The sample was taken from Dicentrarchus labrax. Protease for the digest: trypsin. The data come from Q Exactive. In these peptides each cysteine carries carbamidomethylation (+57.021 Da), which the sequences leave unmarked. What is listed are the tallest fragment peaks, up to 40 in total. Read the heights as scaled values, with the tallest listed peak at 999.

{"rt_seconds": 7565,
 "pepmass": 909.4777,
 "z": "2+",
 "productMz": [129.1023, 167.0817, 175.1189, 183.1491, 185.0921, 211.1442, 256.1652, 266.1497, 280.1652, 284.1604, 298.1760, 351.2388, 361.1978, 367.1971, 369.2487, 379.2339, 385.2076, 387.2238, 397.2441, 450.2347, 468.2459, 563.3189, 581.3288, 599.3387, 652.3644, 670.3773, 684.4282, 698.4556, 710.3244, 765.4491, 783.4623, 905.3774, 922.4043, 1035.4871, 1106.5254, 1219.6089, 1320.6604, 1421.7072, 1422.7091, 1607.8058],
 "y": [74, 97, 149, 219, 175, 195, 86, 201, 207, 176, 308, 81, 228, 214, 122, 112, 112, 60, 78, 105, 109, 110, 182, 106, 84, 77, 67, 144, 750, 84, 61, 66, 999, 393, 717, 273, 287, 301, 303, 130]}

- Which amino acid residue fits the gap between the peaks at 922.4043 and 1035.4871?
  Subtraction gives 113.0828, which matches the residue mass of leucine or isoleucine (L/I) (113.0841).

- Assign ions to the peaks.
  175.1189 [y1+ +R] | 361.1978 [y2+ +W] | 710.3244 [y5+ +GYE] | 922.4043 [y7+ +PD] | 1035.4871 [y8+ +I] | 1106.5254 [y9+ +A] | 1219.6089 [y10+ +I] | 1320.6604 [y11+ +T] | 1421.7072 [y12+ +T] | 1607.8058 [y14+ +SV] | 211.1442 [b2+ +LP] | 298.1760 [b3+ +S] | 397.2441 [b4+ +V] | 599.3387 [b6+ +TT] | 783.4623 [b8+ +IA] | 905.3774 [y7-NH3+] | 280.1652 [b3-H2O+] | 379.2339 [b4-H2O+] | 581.3288 [b6-H2O+] | 765.4491 [b8-H2O+] | 183.1491 [a2+] | 369.2487 [a4+] | 167.0817 [PS-H2O internal] | 185.0921 [PS internal] | 266.1497 [PSV-H2O internal] | 284.1604 [PSV internal] | 385.2076 [PSVT internal] | 387.2238 [TTIA internal] | 1422.7091 [y12+ isotope]

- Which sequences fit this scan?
  LPSVTTIAIPDGYEWR - firm, 99%

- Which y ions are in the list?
  y1, y2, y5, y7, y8, y9, y10, y11, y12 and y14.

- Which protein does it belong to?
  Alanine--glyoxylate aminotransferase (A0A8C4EA06), residues 356 to 371; the same sequence is also encoded elsewhere (other genes: 7).

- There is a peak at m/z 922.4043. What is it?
  At m/z 922.4043 the ion is y7+, which denotes the last 7 residues (PDGYEWR), charge 1+.